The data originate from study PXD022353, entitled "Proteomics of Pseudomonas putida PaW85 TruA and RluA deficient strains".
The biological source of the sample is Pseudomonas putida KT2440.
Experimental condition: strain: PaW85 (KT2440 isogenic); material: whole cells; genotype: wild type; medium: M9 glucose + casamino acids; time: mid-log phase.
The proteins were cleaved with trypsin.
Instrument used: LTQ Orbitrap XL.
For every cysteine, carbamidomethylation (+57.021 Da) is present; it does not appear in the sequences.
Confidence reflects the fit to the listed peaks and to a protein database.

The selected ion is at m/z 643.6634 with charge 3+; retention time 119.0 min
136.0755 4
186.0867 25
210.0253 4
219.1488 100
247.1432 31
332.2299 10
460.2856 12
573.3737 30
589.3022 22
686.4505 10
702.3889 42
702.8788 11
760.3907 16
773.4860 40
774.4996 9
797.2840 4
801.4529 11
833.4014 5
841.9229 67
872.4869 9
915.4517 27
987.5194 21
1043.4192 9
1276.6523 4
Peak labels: imm(Y) = 136.0755 | a2+ = 219.1488 | b2+ = 247.1432 | y3+ = 332.2299 | y4+ = 460.2856 | y5+ = 573.3737 | y6+ = 686.4505 | y12++ = 702.8788 | y13++ = 760.3907 | y7+ = 773.4860 | y14-NH3++ = 833.4014 | y14++ = 841.9229 | y15++ = 915.4517 | b8+ = 1043.4192 | y11+ = 1276.6523
Proposed sequence: VFYDKDCDLSIIQGKK 99%
Molecular formula: C86H137N21O27S; Calculated mass: 1927.9713 Da; Precursor error: -1.5 ppm; Matched intensity: 72%; Bond coverage: 11 of 15; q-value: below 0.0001; Protein match: Ketol-acid reductoisomerase (NADP(+)) (ilvC, Q88DZ0); Position in protein: 3-18; Measured neutral mass: 1927.968 Da
Probably mixed in: ANLDAVLANTQR [z=2] - b2+ = 186.0867 | y5+ = 589.3022 | y6+ = 702.3889 | y7+ = 801.4529 | y8+ = 872.4869 | y9+ = 987.5194